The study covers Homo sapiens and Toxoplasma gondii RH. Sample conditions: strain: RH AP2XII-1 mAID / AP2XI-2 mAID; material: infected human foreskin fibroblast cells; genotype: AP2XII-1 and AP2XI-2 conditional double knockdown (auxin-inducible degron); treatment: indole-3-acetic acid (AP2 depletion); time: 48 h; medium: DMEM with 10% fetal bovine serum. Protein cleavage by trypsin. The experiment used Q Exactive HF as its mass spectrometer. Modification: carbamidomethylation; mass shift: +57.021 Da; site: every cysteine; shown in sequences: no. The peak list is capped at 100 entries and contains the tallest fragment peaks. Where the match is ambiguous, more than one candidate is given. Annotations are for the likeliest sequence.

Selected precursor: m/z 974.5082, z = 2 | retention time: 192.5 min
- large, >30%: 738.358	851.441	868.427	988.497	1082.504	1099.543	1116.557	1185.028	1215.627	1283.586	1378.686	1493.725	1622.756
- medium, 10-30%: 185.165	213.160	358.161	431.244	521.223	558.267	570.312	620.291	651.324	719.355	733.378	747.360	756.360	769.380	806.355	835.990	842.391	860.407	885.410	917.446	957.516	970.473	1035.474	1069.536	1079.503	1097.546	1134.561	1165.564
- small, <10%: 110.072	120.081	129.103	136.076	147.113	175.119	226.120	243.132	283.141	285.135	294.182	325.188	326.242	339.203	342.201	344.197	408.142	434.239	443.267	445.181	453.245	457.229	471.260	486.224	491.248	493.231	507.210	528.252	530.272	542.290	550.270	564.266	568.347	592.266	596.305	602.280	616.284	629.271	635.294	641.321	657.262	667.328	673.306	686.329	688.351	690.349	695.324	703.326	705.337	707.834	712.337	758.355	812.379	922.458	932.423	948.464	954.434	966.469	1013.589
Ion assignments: 147.11 y1; 294.18 y2; 431.24 y3; 651.32 y5; 738.36 y6; 851.44 y7; 988.50 y8; 1116.56 y9; 1215.63 y10; 1378.69 y11; 1493.73 y12; 747.36 y12(2+); 1622.76 y13; 868.43 y14(2+); 213.16 b2; 326.24 b3; 570.31 b5; 733.38 b6; 129.10 y1-H2O; 1099.54 y9-NH3; 550.27 y9-NH3(2+); 185.17 a2; 243.13 int. IE; 285.14 int. HF; 342.20 int. VIE; 358.16 int. IED; 408.14 int. EDY; 445.18 int. SGYH; 457.23 int. VIED; 507.21 int. EDYV; 521.22 int. IEDY; 110.07 imm(H); 120.08 imm(F); 136.08 imm(Y)
Candidates:
1. IVIEDYVQHLSGYHFK: 99%
Mods: none
Theoretical neutral mass: 1946.9890 Da
Matched intensity: 58%
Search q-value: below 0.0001
From protein: Prostaglandin G/H synthase 2 (PTGS2, P35354)
Residues: 329-344
Protein's organism: Homo sapiens
Measured neutral mass: 1947.002 Da